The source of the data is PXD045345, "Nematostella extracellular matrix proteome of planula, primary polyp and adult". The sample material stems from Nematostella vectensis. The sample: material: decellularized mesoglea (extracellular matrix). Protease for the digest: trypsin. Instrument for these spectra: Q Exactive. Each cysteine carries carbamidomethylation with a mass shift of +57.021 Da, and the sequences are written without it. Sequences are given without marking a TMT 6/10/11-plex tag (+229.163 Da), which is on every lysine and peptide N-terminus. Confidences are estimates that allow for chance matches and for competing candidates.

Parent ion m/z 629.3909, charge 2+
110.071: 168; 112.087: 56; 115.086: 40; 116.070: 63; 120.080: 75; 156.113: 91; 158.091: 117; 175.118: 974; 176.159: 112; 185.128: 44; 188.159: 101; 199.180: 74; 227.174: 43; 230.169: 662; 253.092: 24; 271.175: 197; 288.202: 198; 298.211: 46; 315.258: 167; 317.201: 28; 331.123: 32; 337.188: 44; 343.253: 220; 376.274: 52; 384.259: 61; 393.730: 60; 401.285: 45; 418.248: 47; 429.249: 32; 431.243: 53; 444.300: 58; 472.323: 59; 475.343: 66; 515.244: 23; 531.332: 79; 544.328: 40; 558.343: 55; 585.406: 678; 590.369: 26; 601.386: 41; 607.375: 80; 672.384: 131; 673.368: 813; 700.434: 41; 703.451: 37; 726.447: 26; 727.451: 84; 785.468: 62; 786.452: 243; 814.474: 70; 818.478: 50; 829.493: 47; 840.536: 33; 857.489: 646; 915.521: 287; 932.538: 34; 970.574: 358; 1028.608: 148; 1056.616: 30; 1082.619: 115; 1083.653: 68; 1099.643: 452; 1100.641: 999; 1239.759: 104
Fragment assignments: 112.087 -> imm R-NH3, 158.091 -> y_1-NH3, 175.118 -> y_1, 185.128 -> int. LA, 199.180 -> int. LI-CO, 227.174 -> int. LI, 230.169 -> tag ion, 271.175 -> y_2-NH3, 288.202 -> y_2, 298.211 -> int. LAL, 315.258 -> a_1, 331.123 -> int. TND, 343.253 -> b_1, 384.259 -> y_3-NH3, 401.285 -> y_3, 444.300 -> b_2, 472.323 -> y_4, 558.343 -> b_3, 585.406 -> y_5, 673.368 -> b_4, 700.434 -> y_6, 786.452 -> b_5, 814.474 -> y_7, 829.493 -> a_6, 857.489 -> b_6, 915.521 -> y_8, 970.574 -> b_7, 1083.653 -> b_8
Proposed peptide: LTNDLALIR
Match confidence: 0.99
Modifications: only the fixed ones
Matched intensity: 64%
Cleavages seen: 8 of 8
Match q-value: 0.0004
Species: Nematostella vectensis
Observed mass: 1256.767 Da
Stretches of unproven order: none